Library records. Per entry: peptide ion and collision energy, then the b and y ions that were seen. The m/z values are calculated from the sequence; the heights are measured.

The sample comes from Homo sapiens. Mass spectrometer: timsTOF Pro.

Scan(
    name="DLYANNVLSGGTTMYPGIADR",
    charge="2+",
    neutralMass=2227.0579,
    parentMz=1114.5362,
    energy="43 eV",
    mz_values=[361.183,392.182,531.289,577.262,628.341,790.373,791.405,903.457,922.445,1023.493,1238.583,1325.615,1438.699],
    intensity_values=[35,32,100,59,80,39,69,28,31,96,75,31,17],
    ann=["y(3)","b(3)","y(5)","b(5)","y(6)","b(7)","y(7)","b(8)","y(8)","y(9)","y(12)","y(13)","y(14)"]
)

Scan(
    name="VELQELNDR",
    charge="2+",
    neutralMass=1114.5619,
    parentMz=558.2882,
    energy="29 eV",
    mz_values=[229.118,290.146,342.202,404.189,470.261,517.273,599.304,646.315,712.388,774.374,826.430,887.458,1016.501],
    intensity_values=[28,3,16,27,5,46,9,100,1,60,2,68,21],
    ann=["b(2)","y(2)","b(3)","y(3)","b(4)","y(4)","b(5)","y(5)","b(6)","y(6)","b(7)","y(7)","y(8)"]
)

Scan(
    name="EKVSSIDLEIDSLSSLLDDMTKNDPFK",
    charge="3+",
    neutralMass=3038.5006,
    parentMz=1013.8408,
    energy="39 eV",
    mz_values=[620.304,644.361,872.472,1084.525,1210.541,1255.123,1298.639,1325.144,1342.155,1391.689],
    intensity_values=[32,59,40,100,40,34,28,16,40,43],
    ann=["y(5)","b(6)","b(8)","y(19)++","y(10)","y(22)++","y(23)++","b(24)++","y(24)++","y(25)++"]
)

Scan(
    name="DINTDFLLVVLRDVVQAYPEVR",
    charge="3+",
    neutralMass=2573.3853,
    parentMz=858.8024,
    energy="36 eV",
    mz_values=[343.161,403.230,444.209,481.259,500.283,559.236,663.346,666.357,700.401,706.304,722.899,734.383,772.433,819.388,821.967,862.442,878.509,932.472,935.051,956.531,961.510,1008.586,1038.062,1060.579,1066.099,1116.623,1130.609,1173.644,1175.605,1243.693,1514.821],
    intensity_values=[88,77,37,59,74,12,78,79,73,49,86,58,74,12,60,73,86,15,47,66,52,97,89,58,49,100,12,48,25,41,48],
    ann=["b(3)","y(3)","b(4)","y(8)++","y(4)","b(5)","y(5)","y(11)++","b(12)++","b(6)","y(12)++","y(6)","y(13)++","b(7)","y(14)++","y(7)","y(15)++","b(8)","y(16)++","b(17)++","y(8)","y(17)++","b(18)++","y(9)","y(18)++","y(19)++","b(10)","y(20)++","y(10)","b(11)","b(13)"]
)

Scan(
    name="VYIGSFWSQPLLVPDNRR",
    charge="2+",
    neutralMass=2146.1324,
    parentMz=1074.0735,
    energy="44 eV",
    mz_values=[445.263,657.343,756.411,940.456,1079.632,1278.652,1490.804],
    intensity_values=[100,41,62,35,95,32,14],
    ann=["y(3)","y(5)","y(6)","b(8)","y(9)","b(11)","b(13)"]
)

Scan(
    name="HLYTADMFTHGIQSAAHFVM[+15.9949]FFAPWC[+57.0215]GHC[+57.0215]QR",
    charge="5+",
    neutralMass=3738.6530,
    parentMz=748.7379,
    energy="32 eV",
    mz_values=[303.178,329.148,414.214,463.208,502.203,600.267,637.785,657.289,701.325,801.872,806.834,817.319,832.366,856.368,872.909,929.902,979.434,1003.398,1387.646],
    intensity_values=[7,43,58,54,48,100,42,25,32,38,33,65,27,36,61,42,42,19,35],
    ann=["y(2)","y(5)++","b(3)","y(3)","y(7)++","y(4)","b(11)++","y(5)","b(6)","b(14)++","y(12)++","y(6)","b(7)","y(13)++","b(16)++","y(14)++","b(8)","y(7)","b(12)"]
)

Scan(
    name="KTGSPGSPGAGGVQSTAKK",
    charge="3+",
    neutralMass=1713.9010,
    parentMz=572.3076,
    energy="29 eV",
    mz_values=[275.208,438.251,473.769,527.270,528.278,534.325,550.807,594.323,615.310,622.833,634.815,662.383,671.360,761.452,769.384,793.910,818.473,875.495,954.464,1003.553,1100.606],
    intensity_values=[37,80,34,37,28,45,79,100,67,65,72,44,55,57,13,11,27,34,61,37,26],
    ann=["y(2)","y(9)++","y(10)++","b(13)++","b(6)","y(5)","y(12)++","y(13)++","b(7)","y(14)++","b(15)++","y(6)","y(15)++","y(7)","b(9)","y(18)++","y(8)","y(9)","b(12)","y(11)","y(12)"]
)

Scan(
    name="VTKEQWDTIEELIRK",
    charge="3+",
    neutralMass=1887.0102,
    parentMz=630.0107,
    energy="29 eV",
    mz_values=[329.218,329.716,416.298,444.217,501.303,529.382,586.320,615.804,658.425,772.399,780.407,787.467,844.454,871.460,900.551],
    intensity_values=[55,100,15,44,47,29,52,57,42,32,28,33,34,15,15],
    ann=["b(3)","y(5)++","y(3)","b(7)++","y(8)++","y(4)","b(5)","b(10)++","y(5)","b(6)","y(12)++","y(6)","y(13)++","b(14)++","y(7)"]
)

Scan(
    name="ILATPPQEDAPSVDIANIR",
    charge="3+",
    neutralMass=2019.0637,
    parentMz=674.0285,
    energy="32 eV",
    mz_values=[298.213,399.260,402.246,473.283,492.777,496.313,586.367,701.394,800.462,811.413,850.467,861.936,887.495,897.455,965.494,984.547,1036.531,1055.584,1133.584,1170.611],
    intensity_values=[29,49,26,84,74,25,60,23,56,75,13,100,10,53,43,24,10,29,47,43],
    ann=["b(3)","b(4)","y(3)","y(4)","y(9)++","b(5)","y(5)","y(6)","y(7)","y(15)++","b(8)","y(16)++","y(8)","y(17)++","b(9)","y(9)","b(10)","y(10)","b(11)","y(11)"]
)

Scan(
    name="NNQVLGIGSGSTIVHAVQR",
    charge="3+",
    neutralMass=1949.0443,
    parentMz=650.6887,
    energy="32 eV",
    mz_values=[303.178,357.152,402.246,456.220,462.275,473.283,505.791,569.304,577.817,606.328,610.342,691.381,709.410,739.410,747.923,797.457,883.463,923.542,1010.574,1067.596,1211.649,1381.755],
    intensity_values=[52,52,37,62,31,48,58,54,9,100,54,84,32,94,57,62,9,52,49,27,32,26],
    ann=["y(2)","b(3)","y(3)","b(4)","y(8)++","y(4)","y(9)++","b(5)","y(11)++","y(12)++","y(5)","y(14)++","y(6)","b(7)","y(15)++","y(16)++","b(9)","y(8)","y(9)","y(10)","y(12)","y(14)"]
)

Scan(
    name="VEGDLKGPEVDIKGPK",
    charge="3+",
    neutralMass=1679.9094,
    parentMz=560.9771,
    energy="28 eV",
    mz_values=[229.118,244.166,271.687,286.140,301.187,350.187,401.167,429.282,463.235,491.782,520.293,542.366,584.340,640.882,657.393,698.396,699.367,726.906,756.461,791.428,796.420,885.504,925.463,982.557,1024.531,1039.578,1139.558,1167.673],
    intensity_values=[35,26,27,30,24,10,5,22,12,26,32,46,43,36,41,52,10,100,14,50,16,25,20,51,28,95,12,24],
    ann=["b(2)","y(2)","y(5)++","b(3)","y(3)","b(7)++","b(4)","y(4)","b(9)++","y(9)++","y(10)++","y(5)","y(11)++","y(12)++","y(6)","y(13)++","b(7)","y(14)++","y(7)","y(15)++","b(8)","y(8)","b(9)","y(9)","b(10)","y(10)","b(11)","y(11)"]
)

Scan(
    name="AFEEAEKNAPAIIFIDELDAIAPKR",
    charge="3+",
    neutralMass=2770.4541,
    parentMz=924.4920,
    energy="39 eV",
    mz_values=[328.216,348.155,400.267,442.272,471.304,544.256,548.235,564.306,579.775,584.388,620.848,636.317,655.425,692.859,694.383,750.925,766.393,770.452,805.373,822.935,883.536,927.030,944.970,990.453,1012.579,1127.605,1148.139,1151.086,1158.543,1212.660,1240.690,1299.178,1384.711,1387.758,1500.842,1531.779],
    intensity_values=[20,9,100,51,32,21,38,27,26,77,62,45,17,45,30,44,68,60,18,25,45,53,64,40,30,60,21,33,30,19,9,16,55,19,27,36],
    ann=["y(6)++","b(3)","y(3)","y(8)++","y(4)","b(10)++","b(5)","y(10)++","b(11)++","y(5)","y(11)++","b(12)++","y(6)","b(13)++","y(12)++","y(13)++","b(14)++","y(7)","b(7)","b(15)++","y(8)","y(17)++","b(17)++","b(9)","y(9)","y(10)","y(21)++","b(21)++","b(11)","y(22)++","y(11)","b(24)++","b(13)","y(12)","y(13)","b(14)"]
)